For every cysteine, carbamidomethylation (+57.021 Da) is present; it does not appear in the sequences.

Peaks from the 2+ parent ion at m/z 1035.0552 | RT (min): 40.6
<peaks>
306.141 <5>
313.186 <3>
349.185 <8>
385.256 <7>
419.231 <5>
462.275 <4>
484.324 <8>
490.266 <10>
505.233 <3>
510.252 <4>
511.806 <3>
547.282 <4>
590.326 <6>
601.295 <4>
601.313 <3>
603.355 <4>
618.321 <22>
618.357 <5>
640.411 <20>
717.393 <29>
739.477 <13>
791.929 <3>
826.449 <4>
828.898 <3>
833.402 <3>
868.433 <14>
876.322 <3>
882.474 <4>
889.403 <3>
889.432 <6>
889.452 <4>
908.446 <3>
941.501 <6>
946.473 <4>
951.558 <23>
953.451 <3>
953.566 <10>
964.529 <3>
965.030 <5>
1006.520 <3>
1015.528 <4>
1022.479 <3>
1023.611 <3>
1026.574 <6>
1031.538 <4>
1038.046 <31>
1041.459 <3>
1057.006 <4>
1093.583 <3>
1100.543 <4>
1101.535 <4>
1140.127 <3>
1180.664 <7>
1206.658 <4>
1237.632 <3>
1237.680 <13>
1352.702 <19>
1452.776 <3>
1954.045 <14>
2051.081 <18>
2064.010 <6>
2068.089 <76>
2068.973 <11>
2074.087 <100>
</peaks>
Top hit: AAYLAQVDGGTAPDVGVVLRP
Assignment confidence: 0.99
Modified residues: none
Molecular formula: C92H149N25O29
Monoisotopic mass: 2068.0953 Da
Bond coverage: 15 of 20
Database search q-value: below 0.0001
Source protein: DUF2855 domain-containing protein (CCNA_03186, A0A0H3CCH5)
Location: 351-371
Organism: Caulobacter vibrioides
Order not fixed by the main ion series: A1-Y3, P13-D14, G16-V17, L19-R20
Marked peaks: 717.393: b7 | 951.558: y9 | 618.321: b6 | 640.411: y6 | 1352.702: y14 | 1954.045: b20 | 1237.680: y13 | 739.477: y7 | 490.266: b5 | 484.324: y4 | 1180.664: y12 | 385.256: y3 | 590.326: a6 | 889.432: b9 | 419.231: b4 | 306.141: b3 | 946.473: b10 | 882.474: y18++ | 1101.535: b12-NH3 | 601.295: b6-NH3 | 1100.543: b12-H2O | 313.186: int. LAQ | 511.806: y10++

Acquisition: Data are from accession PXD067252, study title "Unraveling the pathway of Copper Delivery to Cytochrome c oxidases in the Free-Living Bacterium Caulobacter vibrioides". organism=Caulobacter vibrioides NA1000. The sample: strain: NA1000; material: whole cells. Digest: trypsin. The experiment used timsTOF Pro as its mass spectrometer.